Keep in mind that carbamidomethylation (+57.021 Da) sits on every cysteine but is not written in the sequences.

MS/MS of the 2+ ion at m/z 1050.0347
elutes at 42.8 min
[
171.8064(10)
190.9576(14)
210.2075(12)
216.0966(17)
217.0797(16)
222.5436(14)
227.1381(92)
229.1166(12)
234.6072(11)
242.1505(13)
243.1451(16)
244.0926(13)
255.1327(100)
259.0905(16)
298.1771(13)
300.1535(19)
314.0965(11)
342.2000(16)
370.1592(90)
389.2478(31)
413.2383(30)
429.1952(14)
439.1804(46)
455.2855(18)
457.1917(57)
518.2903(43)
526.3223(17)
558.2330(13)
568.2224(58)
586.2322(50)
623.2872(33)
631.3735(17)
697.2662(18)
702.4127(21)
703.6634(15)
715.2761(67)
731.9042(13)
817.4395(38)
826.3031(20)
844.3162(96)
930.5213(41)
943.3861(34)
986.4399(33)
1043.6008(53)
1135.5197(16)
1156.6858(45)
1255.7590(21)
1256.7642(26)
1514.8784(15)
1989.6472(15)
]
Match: [Delta:H(2)C(2)]-VEDSEEEVILLDAIENKK (0.90)
Modifications: an acetaldehyde adduct on the N-terminus
Calculated monoisotopic mass: 2098.0681 Da
Precursor error: -6.3 ppm
Share of listed intensity explained: 82%
Bond coverage: 14 of 17
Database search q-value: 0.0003
Protein: oxoglutarate dehydrogenase (succinyl-transferring) (kgd, A5FKI2)
Organism: Flavobacterium johnsoniae
Precursor neutral mass: 2098.055 Da
Matched peaks: {"y3": 389.2478, "y4": 518.2903, "y5": 631.3735, "y6": 702.4127, "y7": 817.4395, "y8": 930.5213, "y9": 1043.6008, "y10": 1156.6858, "y11": 1255.7590, "b2": 255.1327, "b3": 370.1592, "b4": 457.1917, "b5": 586.2322, "b6": 715.2761, "b7": 844.3162, "b8": 943.3861, "b4-H2O": 439.1804, "b5-H2O": 568.2224, "b6-H2O": 697.2662, "b7-H2O": 826.3031, "a2": 227.1381, "a4": 429.1952, "int. EN-CO": 216.0966, "int. SE": 217.0797, "int. EV": 229.1166, "int. NK": 243.1451, "int. EN": 244.0926, "int. EE": 259.0905, "int. LDA": 300.1535, "int. EVI": 342.2000, "int. LLDA": 413.2383, "int. EVIL": 455.2855, "y11 isotope": 1256.7642}

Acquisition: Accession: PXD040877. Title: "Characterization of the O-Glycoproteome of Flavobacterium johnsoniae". The analysed material came from Flavobacterium johnsoniae UW101. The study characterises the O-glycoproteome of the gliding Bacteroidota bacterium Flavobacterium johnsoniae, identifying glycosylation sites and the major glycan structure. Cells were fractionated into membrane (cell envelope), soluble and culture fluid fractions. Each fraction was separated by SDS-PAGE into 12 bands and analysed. Sample conditions: strain: UW101; material: soluble fraction; extract: SDS-PAGE gel bands, trypsin digest. Cleaved with trypsin. Acquired on Orbitrap Fusion Lumos.